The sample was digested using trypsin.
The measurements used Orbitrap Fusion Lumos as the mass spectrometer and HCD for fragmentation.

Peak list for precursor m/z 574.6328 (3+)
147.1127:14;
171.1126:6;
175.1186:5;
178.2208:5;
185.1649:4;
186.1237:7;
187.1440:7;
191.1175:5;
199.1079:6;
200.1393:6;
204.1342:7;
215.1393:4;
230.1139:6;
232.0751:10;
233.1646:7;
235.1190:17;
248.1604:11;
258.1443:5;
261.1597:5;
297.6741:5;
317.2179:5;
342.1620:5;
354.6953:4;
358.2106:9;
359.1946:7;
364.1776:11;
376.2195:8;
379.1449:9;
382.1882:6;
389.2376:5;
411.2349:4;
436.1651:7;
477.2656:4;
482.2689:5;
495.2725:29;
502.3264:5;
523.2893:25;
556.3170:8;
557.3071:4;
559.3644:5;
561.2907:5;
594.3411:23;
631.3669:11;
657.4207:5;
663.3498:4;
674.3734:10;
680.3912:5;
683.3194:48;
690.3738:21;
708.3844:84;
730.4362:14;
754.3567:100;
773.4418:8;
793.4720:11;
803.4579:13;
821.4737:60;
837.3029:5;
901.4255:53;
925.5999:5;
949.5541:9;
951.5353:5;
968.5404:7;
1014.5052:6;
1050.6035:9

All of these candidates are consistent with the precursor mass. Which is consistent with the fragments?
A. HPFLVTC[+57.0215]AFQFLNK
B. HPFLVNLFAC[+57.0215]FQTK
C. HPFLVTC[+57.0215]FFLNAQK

B. Count of matched b and y ions: 7 for A, 19 for B and 6 for C.

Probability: 99%
Peak labels:
147.11	y1
230.11	internal QT
232.08	internal AC[+57.0215]
233.16	internal FL-CO
235.12	b2
248.16	y2
261.16	internal FL
297.67	b5++
342.16	y5++
354.70	b6++
358.21	y3-H2O
359.19	y3-NH3
364.18	b3-H2O
376.22	y3
379.14	internal FAC[+57.0215]
382.19	b3
411.23	b7++
436.17	internal C[+57.0215]FQ
477.27	b4-H2O
495.27	b4
523.29	y4
594.34	b5
680.39	a6
683.32	y5
690.37	b6-H2O
708.38	b6
754.36	y6
793.47	a7
803.46	b7-H2O
821.47	b7
901.43	y7
968.54	b8
1014.51	y8